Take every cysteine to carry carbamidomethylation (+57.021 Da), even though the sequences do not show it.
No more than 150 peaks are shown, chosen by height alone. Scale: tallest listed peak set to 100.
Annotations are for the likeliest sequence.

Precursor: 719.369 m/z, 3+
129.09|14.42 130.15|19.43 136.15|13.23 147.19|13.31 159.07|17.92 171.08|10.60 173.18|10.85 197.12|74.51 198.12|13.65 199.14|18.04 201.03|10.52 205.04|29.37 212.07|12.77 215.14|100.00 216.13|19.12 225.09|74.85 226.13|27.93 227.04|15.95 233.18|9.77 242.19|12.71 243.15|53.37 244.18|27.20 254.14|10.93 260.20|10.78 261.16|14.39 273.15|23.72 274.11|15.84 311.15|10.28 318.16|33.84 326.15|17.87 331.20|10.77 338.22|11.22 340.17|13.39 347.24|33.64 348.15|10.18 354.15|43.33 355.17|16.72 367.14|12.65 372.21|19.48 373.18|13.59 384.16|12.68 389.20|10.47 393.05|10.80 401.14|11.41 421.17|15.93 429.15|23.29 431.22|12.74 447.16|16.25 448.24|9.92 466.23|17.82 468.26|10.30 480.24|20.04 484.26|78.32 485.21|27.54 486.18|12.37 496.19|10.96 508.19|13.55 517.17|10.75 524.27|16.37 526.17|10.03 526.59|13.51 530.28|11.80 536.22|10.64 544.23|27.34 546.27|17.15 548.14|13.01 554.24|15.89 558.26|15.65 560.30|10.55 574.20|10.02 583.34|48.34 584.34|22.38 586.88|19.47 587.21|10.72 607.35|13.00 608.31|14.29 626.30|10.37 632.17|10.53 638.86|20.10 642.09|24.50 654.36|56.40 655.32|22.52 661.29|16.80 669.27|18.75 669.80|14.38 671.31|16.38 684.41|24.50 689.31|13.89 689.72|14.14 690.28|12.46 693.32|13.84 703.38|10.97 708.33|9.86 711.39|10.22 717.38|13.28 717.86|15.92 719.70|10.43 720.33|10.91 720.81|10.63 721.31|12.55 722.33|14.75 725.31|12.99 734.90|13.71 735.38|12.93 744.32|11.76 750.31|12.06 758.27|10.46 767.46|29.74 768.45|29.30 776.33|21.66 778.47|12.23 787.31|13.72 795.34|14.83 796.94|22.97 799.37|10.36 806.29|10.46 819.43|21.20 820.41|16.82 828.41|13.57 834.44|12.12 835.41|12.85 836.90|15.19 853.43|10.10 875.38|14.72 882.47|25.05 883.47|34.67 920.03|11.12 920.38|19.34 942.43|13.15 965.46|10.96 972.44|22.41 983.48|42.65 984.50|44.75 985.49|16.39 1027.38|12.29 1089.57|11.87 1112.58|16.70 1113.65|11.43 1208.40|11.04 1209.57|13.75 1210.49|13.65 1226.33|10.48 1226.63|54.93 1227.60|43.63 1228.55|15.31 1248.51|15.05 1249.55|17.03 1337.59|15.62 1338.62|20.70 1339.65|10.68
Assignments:
215.14 → a2
484.26 → y4
225.09 → b2-H2O
654.36 → y6
1226.63 → y11
243.15 → b2
583.34 → y5
1227.60 → y11 isotope
354.15 → b3-H2O
983.48 → y9
347.24 → y3
767.46 → y7
882.47 → y8
655.32 → y6 isotope
584.34 → y5 isotope
372.21 → b3
1112.58 → y10
671.31 → b6-H2O
524.27 → b5-H2O
836.90 → b15^2+ or y15^2+
129.09 → y1-H2O
689.31 → b6
787.31 → b14^2+
147.19 → y1
242.19 → y2-H2O
1113.65 → y10 isotope
260.20 → y2
587.21 → b10^2+
Peptide call: ELELGM(+15.99)LQNETDLAVHSLK, secure, 99%
Modifications: oxidation on M6 | Theoretical neutral mass: 2155.0831 Da | Share of listed intensity explained: 32% | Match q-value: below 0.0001 | Protein: Porphobilinogen deaminase (hemC, Q10VY0) | Organism: Trichodesmium erythraeum | Measured neutral mass: 2155.085 Da

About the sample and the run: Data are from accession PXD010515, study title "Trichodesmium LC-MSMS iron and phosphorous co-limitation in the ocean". The material is from Trichodesmium erythraeum IMS101. The sample: strain: IMS101. Enzyme used for proteolysis: trypsin. MS/MS acquired on Orbitrap Fusion. Fragment tolerance: 0.5 m/z.